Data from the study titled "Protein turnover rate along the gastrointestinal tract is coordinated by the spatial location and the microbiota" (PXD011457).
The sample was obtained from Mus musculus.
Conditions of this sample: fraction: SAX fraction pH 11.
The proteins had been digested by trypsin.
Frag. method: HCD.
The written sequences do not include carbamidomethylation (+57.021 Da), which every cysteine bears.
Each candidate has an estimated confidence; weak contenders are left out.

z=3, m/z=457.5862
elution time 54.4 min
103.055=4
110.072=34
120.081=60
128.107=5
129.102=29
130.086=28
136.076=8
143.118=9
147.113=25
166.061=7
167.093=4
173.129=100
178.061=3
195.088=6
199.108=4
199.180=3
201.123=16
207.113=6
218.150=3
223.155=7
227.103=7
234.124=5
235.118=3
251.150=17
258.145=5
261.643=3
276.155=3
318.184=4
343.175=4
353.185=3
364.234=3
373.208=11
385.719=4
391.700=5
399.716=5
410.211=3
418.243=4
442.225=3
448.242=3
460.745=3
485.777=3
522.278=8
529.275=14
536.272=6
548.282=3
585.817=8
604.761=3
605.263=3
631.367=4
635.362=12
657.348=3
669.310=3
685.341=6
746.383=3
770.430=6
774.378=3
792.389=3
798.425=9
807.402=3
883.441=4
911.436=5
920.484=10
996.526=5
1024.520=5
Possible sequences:
- SLLHLRDYPEK (99%)
Modified residues: none
Error: +1.0 ppm
Share of listed intensity explained: 61%
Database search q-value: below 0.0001
Protein's organism: Mus musculus
Observed mass: 1369.737 Da
Residues whose order the peaks leave open: S1-L2, R6-D7
Ion assignments:
immonium H: 110.072
y1-H2O+: 129.102
y1-NH3+: 130.086
immonium Y: 136.076
y1+: 147.113
a2+: 173.129
PE-CO internal: 199.108
b2+: 201.123
LH-CO internal: 223.155
PE internal: 227.103
LH internal: 251.150
y2-H2O+: 258.145
y2+: 276.155
y8+++: 353.185
LLH internal: 364.234
y3+: 373.208
b7++: 418.243
y7++: 460.745
HLRD internal: 522.278
y8++: 529.275
y4+: 536.272
LRDY internal: 548.282
y9++: 585.817
y6+: 807.402
y7+: 920.484